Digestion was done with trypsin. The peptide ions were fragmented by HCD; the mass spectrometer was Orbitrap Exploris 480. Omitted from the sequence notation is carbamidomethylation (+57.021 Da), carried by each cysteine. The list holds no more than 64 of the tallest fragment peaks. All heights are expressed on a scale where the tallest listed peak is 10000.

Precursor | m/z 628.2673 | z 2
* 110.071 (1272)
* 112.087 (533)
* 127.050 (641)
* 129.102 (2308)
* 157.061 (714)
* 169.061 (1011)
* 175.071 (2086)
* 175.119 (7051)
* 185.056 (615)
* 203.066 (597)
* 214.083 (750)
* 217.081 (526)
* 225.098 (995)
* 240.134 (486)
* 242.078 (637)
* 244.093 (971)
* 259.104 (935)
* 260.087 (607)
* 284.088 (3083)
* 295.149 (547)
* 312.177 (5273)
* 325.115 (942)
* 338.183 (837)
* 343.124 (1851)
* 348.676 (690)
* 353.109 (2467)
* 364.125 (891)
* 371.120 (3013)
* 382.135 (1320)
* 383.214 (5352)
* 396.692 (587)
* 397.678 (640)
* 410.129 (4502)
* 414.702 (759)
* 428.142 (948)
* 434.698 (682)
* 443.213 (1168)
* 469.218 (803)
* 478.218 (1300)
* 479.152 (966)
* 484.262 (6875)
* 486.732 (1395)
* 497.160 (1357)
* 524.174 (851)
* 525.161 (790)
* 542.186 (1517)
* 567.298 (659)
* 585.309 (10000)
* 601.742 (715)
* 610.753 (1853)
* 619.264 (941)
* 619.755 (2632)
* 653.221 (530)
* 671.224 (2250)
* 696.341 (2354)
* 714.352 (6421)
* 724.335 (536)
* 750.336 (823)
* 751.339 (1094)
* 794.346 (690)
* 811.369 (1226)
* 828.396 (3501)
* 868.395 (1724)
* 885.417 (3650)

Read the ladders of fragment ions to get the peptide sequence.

The precursor ion (m/z 628.2673, charge 2+) has a neutral mass of 1254.520 Da.

Beginning at water plus a proton (19.018), read the y ions from the C-terminus:
y1 175.119: +156.101 = R
y2 312.177: +137.058 = H
y3 383.214: +71.037 = A
y4 484.262: +101.048 = T
y5 585.309: +101.047 = T
y6 714.352: +129.043 = E
y7 828.396: +114.044 = N
y8 885.417: +57.021 = G
From the final y ion to the whole peptide (MH+): 370.11 = an unresolved gap

With a proton (1.007) as the starting point, the b ladder from the N-terminus reads:
b(n) 169.061: +168.054 = an unresolved gap
b(n) 284.088: +115.027 = D
b(n) 371.120: +87.032 = S
b(n) 428.142: +57.022 = G
b(n) 542.186: +114.044 = N
b(n) 671.224: +129.038 = E

What the steps support is [168.054 Da]DSGNETTAHR; they leave the rest open.

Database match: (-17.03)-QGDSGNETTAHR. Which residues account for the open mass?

Gap 168.054 -> (-17.03)-QG (168.053)
Calculated mass 1254.523 Da; observed 1254.520 Da.

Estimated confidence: very strong, 99%
Annotation:
110.07: imm. H
112.09: imm. R-NH3
169.06: b2
175.07: int. DS-CO
175.12: y1
185.06: int. DS-H2O
203.07: int. DS
242.08: int. GDS-H2O
244.09: int. NE
259.10: int. SGN
260.09: int. GDS
284.09: b3
295.15: y2-NH3
312.18: y2
343.12: a4
348.68: y6-H2O(2+)
353.11: b4-H2O
371.12: b4
383.21: y3
410.13: b5-H2O
414.70: y7(2+)
428.14: b5
434.70: y8-NH3(2+)
443.21: y8(2+)
478.22: y9-NH3(2+)
484.26: y4
486.73: y9(2+)
524.17: b6-H2O
525.16: b6-NH3
542.19: b6
567.30: y5-H2O
585.31: y5
619.26: parent-H2O(2+)
619.76: parent-NH3(2+)
653.22: b7-H2O
671.22: b7
696.34: y6-H2O
714.35: y6
811.37: y7-NH3
828.40: y7
868.40: y8-NH3
885.42: y8